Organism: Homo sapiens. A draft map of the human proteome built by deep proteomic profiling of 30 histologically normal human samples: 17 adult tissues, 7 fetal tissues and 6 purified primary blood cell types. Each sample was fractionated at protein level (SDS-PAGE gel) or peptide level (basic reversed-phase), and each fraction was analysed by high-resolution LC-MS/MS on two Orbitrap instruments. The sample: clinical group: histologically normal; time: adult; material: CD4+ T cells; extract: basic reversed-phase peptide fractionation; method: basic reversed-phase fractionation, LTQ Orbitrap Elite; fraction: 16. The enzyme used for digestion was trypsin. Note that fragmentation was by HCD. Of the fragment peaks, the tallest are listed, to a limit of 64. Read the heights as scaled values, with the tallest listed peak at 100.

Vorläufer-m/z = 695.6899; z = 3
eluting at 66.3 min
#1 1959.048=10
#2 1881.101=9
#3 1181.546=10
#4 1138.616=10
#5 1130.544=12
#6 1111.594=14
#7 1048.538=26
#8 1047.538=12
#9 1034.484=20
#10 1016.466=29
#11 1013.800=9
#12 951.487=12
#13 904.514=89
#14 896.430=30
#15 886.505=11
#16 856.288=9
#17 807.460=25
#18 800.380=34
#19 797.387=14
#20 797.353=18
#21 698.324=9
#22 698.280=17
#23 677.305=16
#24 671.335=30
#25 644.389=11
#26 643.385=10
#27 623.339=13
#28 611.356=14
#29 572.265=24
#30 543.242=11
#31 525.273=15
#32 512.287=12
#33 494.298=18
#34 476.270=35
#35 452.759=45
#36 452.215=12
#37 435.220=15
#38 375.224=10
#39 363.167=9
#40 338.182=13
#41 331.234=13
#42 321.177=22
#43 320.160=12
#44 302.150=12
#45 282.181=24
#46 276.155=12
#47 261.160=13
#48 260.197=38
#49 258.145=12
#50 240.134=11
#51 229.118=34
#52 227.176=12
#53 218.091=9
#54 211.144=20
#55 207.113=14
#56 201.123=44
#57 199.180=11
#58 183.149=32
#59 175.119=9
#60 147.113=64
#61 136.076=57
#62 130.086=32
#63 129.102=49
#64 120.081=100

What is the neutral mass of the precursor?
Subtract 1.00728 from the m/z and multiply the result by 3: 2084.048 Da.

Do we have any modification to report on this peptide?
No, there is none to report.

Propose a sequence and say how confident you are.
KEGEQVEFSFPLAFTVEK
Confidence in the match: 0.99

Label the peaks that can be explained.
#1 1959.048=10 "n/a"
#2 1881.101=9 "n/a"
#3 1181.546=10 "b10"
#4 1138.616=10 "y10"
#5 1130.544=12 "n/a"
#6 1111.594=14 "n/a"
#7 1048.538=26 "n/a"
#8 1047.538=12 "n/a"
#9 1034.484=20 "b9"
#10 1016.466=29 "b9-H2O"
#11 1013.800=9 "n/a"
#12 951.487=12 "n/a"
#13 904.514=89 "y8"
#14 896.430=30 "n/a"
#15 886.505=11 "y8-H2O"
#16 856.288=9 "n/a"
#17 807.460=25 "y7"
#18 800.380=34 "b7"
#19 797.387=14 "n/a"
#20 797.353=18 "n/a"
#21 698.324=9 "n/a"
#22 698.280=17 "n/a"
#23 677.305=16 "n/a"
#24 671.335=30 "b6"
#25 644.389=11 "n/a"
#26 643.385=10 "n/a"
#27 623.339=13 "y5"
#28 611.356=14 "n/a"
#29 572.265=24 "b5"
#30 543.242=11 "n/a"
#31 525.273=15 "n/a"
#32 512.287=12 "n/a"
#33 494.298=18 "n/a"
#34 476.270=35 "y4"
#35 452.759=45 "y8(2+)"
#36 452.215=12 "n/a"
#37 435.220=15 "n/a"
#38 375.224=10 "y3"
#39 363.167=9 "n/a"
#40 338.182=13 "n/a"
#41 331.234=13 "n/a"
#42 321.177=22 "n/a"
#43 320.160=12 "internal-AFT"
#44 302.150=12 "internal-AFT-H2O"
#45 282.181=24 "internal-PLA"
#46 276.155=12 "y2"
#47 261.160=13 "n/a"
#48 260.197=38 "n/a"
#49 258.145=12 "b2"
#50 240.134=11 "b2-H2O"
#51 229.118=34 "internal-VE"
#52 227.176=12 "n/a"
#53 218.091=9 "n/a"
#54 211.144=20 "internal-PL"
#55 207.113=14 "n/a"
#56 201.123=44 "internal-TV"
#57 199.180=11 "n/a"
#58 183.149=32 "internal-PL-CO"
#59 175.119=9 "n/a"
#60 147.113=64 "y1"
#61 136.076=57 "n/a"
#62 130.086=32 "y1-NH3"
#63 129.102=49 "y1-H2O"
#64 120.081=100 "imm F"